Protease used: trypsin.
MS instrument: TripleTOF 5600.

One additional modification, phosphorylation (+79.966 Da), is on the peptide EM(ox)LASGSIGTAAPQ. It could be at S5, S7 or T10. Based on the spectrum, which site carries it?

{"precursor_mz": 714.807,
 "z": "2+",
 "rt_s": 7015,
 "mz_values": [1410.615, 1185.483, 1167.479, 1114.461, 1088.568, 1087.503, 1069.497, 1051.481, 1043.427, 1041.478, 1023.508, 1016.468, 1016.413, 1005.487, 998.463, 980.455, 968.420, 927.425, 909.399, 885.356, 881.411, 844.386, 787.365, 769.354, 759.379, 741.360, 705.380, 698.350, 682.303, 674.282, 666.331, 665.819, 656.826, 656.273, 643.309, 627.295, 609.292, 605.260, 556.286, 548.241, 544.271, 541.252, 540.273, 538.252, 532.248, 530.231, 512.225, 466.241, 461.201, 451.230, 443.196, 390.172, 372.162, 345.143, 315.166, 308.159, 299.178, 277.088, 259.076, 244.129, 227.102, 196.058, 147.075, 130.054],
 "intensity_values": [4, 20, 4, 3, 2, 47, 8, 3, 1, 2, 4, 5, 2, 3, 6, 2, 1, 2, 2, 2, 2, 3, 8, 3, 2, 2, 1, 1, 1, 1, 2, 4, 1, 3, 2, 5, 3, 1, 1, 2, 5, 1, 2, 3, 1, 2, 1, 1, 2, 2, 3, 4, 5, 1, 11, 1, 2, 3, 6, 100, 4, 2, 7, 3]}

Localization to S7 is in line with b5 at 548.241 and b6 at 605.260; localization to S5 is not. Checked against y6 at 544.271 and b8 at 885.356: S7 fits, no fit for T10. Position of the modification: S7. Written out: EM(ox)LASGS(ph)IGTAAPQ.

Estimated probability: 0.98
Fragment ions:
244.129 → y2
1087.503 → b12-H3PO4
1185.483 → b12
315.166 → y3
787.365 → b8-H3PO4
147.075 → y1
259.076 → b2-H2O
1016.468 → b11-H3PO4
372.162 → b3-H2O
544.271 → y6
1167.479 → b12-H2O
665.819 → parent-H3PO4^2+
227.102 → y2-NH3
390.172 → b3
277.088 → b2
844.386 → b9-H3PO4
443.196 → b4-H2O
1114.461 → b11
461.201 → b4
885.356 → b8
548.241 → b5
530.231 → b5-H2O
968.420 → y10
674.282 → b7-H3PO4
1043.427 → b10
605.260 → b6